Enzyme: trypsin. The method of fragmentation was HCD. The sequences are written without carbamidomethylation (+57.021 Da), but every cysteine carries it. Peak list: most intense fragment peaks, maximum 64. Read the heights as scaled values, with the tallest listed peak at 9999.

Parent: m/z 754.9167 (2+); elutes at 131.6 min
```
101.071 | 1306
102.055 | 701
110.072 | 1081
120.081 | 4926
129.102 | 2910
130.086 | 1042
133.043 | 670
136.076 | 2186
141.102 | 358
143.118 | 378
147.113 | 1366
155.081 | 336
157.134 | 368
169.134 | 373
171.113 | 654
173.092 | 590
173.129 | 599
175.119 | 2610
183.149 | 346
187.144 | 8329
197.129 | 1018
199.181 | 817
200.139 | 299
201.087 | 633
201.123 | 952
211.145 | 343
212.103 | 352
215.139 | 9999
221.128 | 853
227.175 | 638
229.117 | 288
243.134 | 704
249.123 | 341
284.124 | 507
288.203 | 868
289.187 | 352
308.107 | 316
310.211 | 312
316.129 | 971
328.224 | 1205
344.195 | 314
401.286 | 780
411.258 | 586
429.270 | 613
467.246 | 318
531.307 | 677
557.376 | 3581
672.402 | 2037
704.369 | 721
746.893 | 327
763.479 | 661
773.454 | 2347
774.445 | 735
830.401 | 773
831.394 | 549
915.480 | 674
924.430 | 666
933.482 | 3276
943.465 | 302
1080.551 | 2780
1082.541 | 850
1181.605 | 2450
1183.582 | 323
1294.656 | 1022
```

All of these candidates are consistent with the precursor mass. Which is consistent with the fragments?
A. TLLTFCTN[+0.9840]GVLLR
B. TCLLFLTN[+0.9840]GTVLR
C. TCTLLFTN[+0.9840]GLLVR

Answer: A (TLLTFCTN[+0.9840]GVLLR). Ion matches (b and y): 13 for A, 2 for B and 4 for C.

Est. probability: 0.90
Fragment matches: 175.119 = y1, 288.203 = y2, 401.286 = y3, 557.376 = y5, 672.402 = y6, 773.454 = y7, 933.482 = y8, 467.246 = y8 2+, 1080.551 = y9, 1181.605 = y10, 215.139 = b2, 328.224 = b3, 429.270 = b4, 915.480 = y8-H2O, 197.129 = b2-H2O, 310.211 = b3-H2O, 411.258 = b4-H2O, 187.144 = a2, 199.181 = LL-CO internal, 221.128 = TF-CO internal, 227.175 = LL internal, 249.123 = TF internal, 308.107 = FC internal, 120.081 = imm. F, 133.043 = imm. C(cam)